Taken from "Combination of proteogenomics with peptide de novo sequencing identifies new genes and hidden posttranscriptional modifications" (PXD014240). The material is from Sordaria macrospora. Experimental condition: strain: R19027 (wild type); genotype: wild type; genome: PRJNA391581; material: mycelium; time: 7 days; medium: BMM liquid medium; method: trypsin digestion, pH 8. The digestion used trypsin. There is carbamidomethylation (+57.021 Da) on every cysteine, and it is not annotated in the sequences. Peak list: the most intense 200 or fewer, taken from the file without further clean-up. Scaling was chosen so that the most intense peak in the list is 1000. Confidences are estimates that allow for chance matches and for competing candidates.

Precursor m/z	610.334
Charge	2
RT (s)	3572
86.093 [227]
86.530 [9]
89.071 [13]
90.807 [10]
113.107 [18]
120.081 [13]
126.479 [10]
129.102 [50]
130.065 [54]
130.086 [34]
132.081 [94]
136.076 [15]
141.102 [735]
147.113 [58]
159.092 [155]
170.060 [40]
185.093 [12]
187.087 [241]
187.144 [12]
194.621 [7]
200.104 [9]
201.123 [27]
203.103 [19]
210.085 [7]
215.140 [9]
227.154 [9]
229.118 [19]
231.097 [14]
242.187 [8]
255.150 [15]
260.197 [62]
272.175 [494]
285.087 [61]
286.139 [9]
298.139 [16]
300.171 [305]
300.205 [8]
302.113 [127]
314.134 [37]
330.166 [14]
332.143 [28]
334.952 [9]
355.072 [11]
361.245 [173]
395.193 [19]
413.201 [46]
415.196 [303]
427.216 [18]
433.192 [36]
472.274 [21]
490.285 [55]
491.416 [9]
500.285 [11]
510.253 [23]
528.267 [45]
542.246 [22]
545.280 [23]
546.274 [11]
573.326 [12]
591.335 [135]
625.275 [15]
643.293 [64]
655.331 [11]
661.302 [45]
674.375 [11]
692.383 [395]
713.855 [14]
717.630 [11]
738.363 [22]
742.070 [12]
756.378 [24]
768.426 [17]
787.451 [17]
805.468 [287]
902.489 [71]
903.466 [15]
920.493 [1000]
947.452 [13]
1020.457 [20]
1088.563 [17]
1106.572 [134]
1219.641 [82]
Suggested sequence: LWDITTETLK, 99%
Elemental formula: C56H90N12O18 | Cleavages seen: 9 of 9 | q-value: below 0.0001 | Protein match: Nitroreductase domain-containing protein (SMACR_02558, A0A8S8ZEZ1) | Species: Sordaria macrospora | Neutral mass: 1218.653 Da | Order not shown by the fragments: none
Peak labels: 147.113 y1 | 260.197 y2 | 361.245 y3 | 490.285 y4 | 591.335 y5 | 692.383 y6 | 805.468 y7 | 920.493 y8 | 1106.572 y9 | 300.171 b2 | 415.196 b3 | 129.102 y1-18 | 130.086 y1-17 | 242.187 y2-18 | 472.274 y4-18 | 573.326 y5-18 | 674.375 y6-18 | 787.451 y7-18 | 902.489 y8-18 | 903.466 y8-17 | 1088.563 y9-18 | 545.280 y9-17^2 | 272.175 a2 | 185.093 TT-18 internal | 187.144 IT-28 internal | 201.123 DI-28 internal | 203.103 TT internal | 215.140 IT internal | 229.118 DI internal | 231.097 TE internal | 302.113 WD internal | 314.134 TTE-18 internal | 330.166 DIT internal | 332.143 TTE internal | 433.192 TTET internal | 159.092 imm. W